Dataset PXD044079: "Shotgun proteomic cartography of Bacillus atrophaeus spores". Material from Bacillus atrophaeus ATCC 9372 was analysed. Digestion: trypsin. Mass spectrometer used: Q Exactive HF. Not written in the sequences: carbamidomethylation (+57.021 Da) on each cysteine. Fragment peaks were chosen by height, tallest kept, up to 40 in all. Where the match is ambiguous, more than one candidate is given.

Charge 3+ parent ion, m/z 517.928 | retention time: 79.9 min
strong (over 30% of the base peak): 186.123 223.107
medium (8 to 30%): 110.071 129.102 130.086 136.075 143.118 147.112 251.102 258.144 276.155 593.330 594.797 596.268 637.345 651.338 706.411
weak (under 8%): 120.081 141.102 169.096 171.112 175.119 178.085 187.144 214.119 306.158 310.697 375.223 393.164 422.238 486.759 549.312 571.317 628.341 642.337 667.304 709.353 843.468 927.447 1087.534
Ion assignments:
ion	m/z
imm H	110.071
imm F	120.081
y(1)-H2O	129.102
y(1)-NH3	130.086
imm Y	136.075
y(1)	147.112
a(2)	223.107
b(2)	251.102
y(2)-H2O	258.144
y(2)	276.155
y(3)	375.223
y(7) 2+	422.238
y(8) 2+	486.759
y(5)	593.330
y(10) 2+	594.797
y(11)-H2O 2+	642.337
y(11) 2+	651.338
y(6)	706.411
y(7)	843.468
y(9)	1087.534
Likeliest peptide: SYLTDEHIAFVEK (99%)
Calculated mass: 1550.7617 Da
Intensity explained: 67%
Bonds covered: 10 of 12
Source protein: GTP pyrophosphokinase (BATR1942_11530, A0ABM5LZJ3)
Residues: 18-30
Precursor neutral mass: 1550.762 Da
Residues whose order the peaks leave open: S1-Y2, A9-F10